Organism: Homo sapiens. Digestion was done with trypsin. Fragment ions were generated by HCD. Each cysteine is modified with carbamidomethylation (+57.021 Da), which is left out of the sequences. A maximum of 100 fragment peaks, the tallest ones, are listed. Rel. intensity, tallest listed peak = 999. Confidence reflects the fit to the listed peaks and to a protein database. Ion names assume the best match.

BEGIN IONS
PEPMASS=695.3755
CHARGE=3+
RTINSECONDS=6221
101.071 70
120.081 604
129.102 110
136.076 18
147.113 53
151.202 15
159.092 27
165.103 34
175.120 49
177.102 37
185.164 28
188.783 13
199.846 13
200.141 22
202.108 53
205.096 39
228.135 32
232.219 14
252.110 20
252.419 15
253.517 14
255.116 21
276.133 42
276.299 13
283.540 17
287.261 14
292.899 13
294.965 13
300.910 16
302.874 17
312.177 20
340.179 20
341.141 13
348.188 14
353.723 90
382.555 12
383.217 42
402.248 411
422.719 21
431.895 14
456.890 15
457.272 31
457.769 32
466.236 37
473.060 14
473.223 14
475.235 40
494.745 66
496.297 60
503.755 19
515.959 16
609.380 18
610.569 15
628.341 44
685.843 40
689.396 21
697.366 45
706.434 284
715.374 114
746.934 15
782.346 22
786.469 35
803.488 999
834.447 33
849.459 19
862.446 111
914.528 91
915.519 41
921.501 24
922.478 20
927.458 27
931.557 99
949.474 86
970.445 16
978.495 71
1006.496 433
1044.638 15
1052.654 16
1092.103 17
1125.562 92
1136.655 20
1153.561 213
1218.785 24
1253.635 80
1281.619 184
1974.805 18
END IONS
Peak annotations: y1 +R 175.12 | y2 +H 312.18 | y3 +A 383.22 | y4 +L 496.30 | y5 +L 609.38 | y6 +P 706.43 | y6++ 353.72 | y7 +P 803.49 | y7++ 402.25 | y8 +Q 931.56 | b6 628.34 | b7 +S 715.37 | b8 +F 862.45 | b9 +S 949.47 | b9++ 475.24 | b10 +G 1006.50 | b10++ 503.76 | b11 +F 1153.56 | b12 +Q 1281.62 | y7-NH3 786.47 | y8-NH3 914.53 | y8-NH3++ 457.77 | b7-H2O 697.37 | b8-H2O++ 422.72 | b9-H2O++ 466.24 | b10-H2O++ 494.75 | a8 834.45 | a10 978.50 | a11 1125.56 | internal-GF-CO 177.10 | internal-GF 205.10 | internal-FQ 276.13 | Q immonium 101.07 | F immonium 120.08
Shortlist:
- RPVTSSSFSGFQPPLLAHR 0.99
Modified residues: none
Theoretical neutral mass: 2083.0963 Da
Precursor mass error: +4.0 ppm
Backbone bonds with an ion: 13 of 18
From protein: Differentially expressed in FDCP 6 homolog (DEF6, Q9H4E7)
Position in protein: 560-578